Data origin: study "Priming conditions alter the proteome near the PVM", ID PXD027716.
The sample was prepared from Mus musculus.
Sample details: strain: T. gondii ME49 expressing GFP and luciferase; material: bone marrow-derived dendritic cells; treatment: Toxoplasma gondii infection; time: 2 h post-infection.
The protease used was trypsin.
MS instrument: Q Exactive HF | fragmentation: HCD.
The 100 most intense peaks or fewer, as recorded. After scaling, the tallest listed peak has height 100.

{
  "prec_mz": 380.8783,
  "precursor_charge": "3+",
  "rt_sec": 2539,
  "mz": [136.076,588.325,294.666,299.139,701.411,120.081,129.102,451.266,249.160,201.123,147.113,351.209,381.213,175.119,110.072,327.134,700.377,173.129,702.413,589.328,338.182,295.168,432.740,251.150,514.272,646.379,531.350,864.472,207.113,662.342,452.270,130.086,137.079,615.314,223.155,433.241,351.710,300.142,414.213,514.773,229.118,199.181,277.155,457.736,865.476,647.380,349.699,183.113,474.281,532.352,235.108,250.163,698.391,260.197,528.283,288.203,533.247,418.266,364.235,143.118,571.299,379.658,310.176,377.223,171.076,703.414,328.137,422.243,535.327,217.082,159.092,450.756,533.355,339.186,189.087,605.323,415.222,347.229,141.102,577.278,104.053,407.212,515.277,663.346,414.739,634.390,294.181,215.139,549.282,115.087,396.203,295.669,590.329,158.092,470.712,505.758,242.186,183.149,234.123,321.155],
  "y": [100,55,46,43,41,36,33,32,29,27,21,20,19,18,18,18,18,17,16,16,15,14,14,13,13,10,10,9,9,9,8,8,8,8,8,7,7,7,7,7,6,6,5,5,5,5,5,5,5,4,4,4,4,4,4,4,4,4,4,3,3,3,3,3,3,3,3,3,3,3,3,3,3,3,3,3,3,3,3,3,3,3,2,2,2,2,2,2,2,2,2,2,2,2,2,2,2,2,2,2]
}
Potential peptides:
1) IYYLHIYR (99%)
Mods: none; Precursor mass error: +0.3 ppm; Share of listed intensity explained: 63%; Bond coverage: 7 of 7; Species: Mus musculus
Fragment matches:
  110.072 imm H
  136.076 imm Y
  137.079 imm Y iso1
  158.092 y1-NH3
  175.119 y1
  223.155 internal LH-CO
  249.160 a2
  250.163 a2 iso1
  251.150 internal LH
  277.155 b2
  294.666 y4²⁺
  295.168 y4²⁺ iso1
  295.669 y4²⁺ iso2
  299.139 internal YY-CO
  300.142 internal YY-CO iso1
  321.155 y2-NH3
  327.134 internal YY
  328.137 internal YY iso1
  338.182 y2
  339.186 y2 iso1
  351.209 y5²⁺
  351.710 y5²⁺ iso1
  364.235 internal LHI
  414.213 internal YLH
  432.740 y6²⁺
  433.241 y6²⁺ iso1
  451.266 y3
  452.270 y3 iso1
  505.758 y7-NH3²⁺
  514.272 y7²⁺
  514.773 y7²⁺ iso1
  515.277 y7²⁺ iso2
  571.299 y4-NH3
  577.278 internal YYLH
  588.325 y4
  589.328 y4 iso1
  590.329 y4 iso2
  701.411 y5
  702.413 y5 iso1
  703.414 y5 iso2
  864.472 y6
  865.476 y6 iso1